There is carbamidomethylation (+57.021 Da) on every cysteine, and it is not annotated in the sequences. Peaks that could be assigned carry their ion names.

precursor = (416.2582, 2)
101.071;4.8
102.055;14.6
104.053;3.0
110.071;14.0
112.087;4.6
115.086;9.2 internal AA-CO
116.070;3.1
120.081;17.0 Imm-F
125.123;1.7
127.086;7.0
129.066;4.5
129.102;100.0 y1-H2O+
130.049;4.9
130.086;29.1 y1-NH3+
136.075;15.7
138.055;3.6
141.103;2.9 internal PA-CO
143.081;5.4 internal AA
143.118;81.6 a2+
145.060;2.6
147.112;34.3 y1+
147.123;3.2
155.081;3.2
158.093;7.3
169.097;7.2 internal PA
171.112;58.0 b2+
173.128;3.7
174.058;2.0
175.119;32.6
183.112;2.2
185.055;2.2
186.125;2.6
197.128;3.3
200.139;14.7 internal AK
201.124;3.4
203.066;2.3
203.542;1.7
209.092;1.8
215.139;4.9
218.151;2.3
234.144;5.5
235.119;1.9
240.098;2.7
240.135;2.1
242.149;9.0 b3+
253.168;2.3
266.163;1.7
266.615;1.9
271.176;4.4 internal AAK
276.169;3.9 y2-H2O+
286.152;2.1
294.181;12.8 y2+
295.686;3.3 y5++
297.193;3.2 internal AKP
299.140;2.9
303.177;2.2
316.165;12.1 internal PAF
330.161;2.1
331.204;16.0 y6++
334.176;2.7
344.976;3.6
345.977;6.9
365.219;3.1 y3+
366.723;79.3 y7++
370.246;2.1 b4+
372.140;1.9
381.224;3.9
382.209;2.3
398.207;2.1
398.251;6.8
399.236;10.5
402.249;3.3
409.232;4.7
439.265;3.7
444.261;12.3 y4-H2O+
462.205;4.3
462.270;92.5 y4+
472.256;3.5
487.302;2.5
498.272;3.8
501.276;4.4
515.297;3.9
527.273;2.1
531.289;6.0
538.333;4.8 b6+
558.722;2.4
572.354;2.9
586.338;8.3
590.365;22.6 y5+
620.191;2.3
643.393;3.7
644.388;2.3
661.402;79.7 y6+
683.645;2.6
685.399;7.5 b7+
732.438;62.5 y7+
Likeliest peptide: VAAKPAFK
How sure: 99%
Runners-up: none close
Formula: C40H66N10O9; Monoisotopic mass: 830.5014 Da; Mass error: +0.5 ppm; Explained intensity: 73%; Cleavages seen: 7 of 7; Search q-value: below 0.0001; Source protein: Chlorophyll a-b binding protein, chloroplastic (AXG93_3457s1140, A0A176VZD6); Protein's organism: Marchantia polymorpha; Observed mass: 830.502 Da; Residues whose order the peaks leave open: none

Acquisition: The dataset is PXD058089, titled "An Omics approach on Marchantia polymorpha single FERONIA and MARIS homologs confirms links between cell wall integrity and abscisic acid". Taxon: Marchantia polymorpha. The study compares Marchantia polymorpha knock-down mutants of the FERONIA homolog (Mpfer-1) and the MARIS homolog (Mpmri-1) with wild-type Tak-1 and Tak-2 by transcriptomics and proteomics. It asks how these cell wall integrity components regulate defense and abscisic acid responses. Proteolysis was carried out with trypsin. These are HCD spectra acquired on Q Exactive Plus.